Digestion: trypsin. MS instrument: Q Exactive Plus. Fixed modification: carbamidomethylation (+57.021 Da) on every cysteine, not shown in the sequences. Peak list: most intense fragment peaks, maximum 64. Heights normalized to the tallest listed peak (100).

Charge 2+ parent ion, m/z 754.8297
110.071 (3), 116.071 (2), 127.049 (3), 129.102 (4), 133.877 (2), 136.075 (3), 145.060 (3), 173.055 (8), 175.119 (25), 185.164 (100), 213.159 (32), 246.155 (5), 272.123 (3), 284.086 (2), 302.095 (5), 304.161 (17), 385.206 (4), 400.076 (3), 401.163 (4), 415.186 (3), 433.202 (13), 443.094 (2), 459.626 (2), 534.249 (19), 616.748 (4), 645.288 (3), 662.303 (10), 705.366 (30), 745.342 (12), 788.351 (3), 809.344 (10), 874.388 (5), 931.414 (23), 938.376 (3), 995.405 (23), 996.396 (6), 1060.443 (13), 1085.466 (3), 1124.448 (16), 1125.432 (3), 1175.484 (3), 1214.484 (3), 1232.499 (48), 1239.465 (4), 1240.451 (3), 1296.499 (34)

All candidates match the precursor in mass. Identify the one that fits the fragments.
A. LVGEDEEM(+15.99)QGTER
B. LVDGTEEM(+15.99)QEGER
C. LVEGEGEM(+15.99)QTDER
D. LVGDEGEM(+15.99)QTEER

D, peptide LVGDEGEM(+15.99)QTEER.

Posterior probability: 99%
Fragment ions:
mz,ion
185.164,a2
1232.499,y11-64
1296.499,y11
213.159,b2
175.119,y1
995.405,y8
931.414,y8-64
534.249,y4
304.161,y2
1124.448,y9
433.202,y3
1060.443,y9-64
745.342,y6-64
809.344,y6
662.303,y5
173.055,internal GD
874.388,y7-64
302.095,internal GDE
1239.465,y10
385.206,b4
401.163,internal VGDE
415.186,y3-18
645.288,y5-17
1175.484,y10-64
272.123,internal VGD
938.376,y7
145.060,internal GD-28
284.086,internal GDE-18